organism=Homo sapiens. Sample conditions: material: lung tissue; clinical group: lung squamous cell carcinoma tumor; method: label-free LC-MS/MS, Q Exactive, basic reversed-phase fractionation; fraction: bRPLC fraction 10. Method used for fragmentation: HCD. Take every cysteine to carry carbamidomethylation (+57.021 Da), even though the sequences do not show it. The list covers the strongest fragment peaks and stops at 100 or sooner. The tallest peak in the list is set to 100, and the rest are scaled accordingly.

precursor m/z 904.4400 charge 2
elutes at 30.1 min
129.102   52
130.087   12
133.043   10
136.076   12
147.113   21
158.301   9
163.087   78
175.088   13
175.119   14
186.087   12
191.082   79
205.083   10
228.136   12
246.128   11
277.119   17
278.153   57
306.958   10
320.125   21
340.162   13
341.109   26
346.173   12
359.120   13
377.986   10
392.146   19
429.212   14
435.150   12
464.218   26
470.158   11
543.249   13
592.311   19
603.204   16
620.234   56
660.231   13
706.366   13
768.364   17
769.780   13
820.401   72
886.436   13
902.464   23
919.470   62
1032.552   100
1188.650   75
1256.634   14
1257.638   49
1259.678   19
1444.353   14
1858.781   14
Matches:
1. [Carbamyl]-FEDNAGVIVNNKGEMK (prob. 99%)
Mods: carbamylation on the N-terminus
Chemical formula: C76H122N22O27S
Calculated monoisotopic mass: 1806.8570 Da
Precursor mass error: +4.6 ppm
Matched intensity: 72%
Bonds covered: 13 of 15
Observed mass: 1806.865 Da
Order not fixed by the main ion series: G6-V7, G13-E14
Fragment ions: 129.102: y1-H2O; 130.087: y1-NH3; 147.113: y1; 163.087: a1; 186.087: int NA; 191.082: b1; 228.136: int AGV; 278.153: y2; 320.125: b2; 341.109: int EDN-H2O; 359.120: int EDN; 429.212: int NKGE; 435.150: b3; 464.218: y4; 592.311: y5; 603.204: b5-NH3; 620.234: b5; 660.231: b6-NH3; 706.366: y6; 820.401: y7; 919.470: y8; 1032.552: y9; 1188.650: y11; 1259.678: y12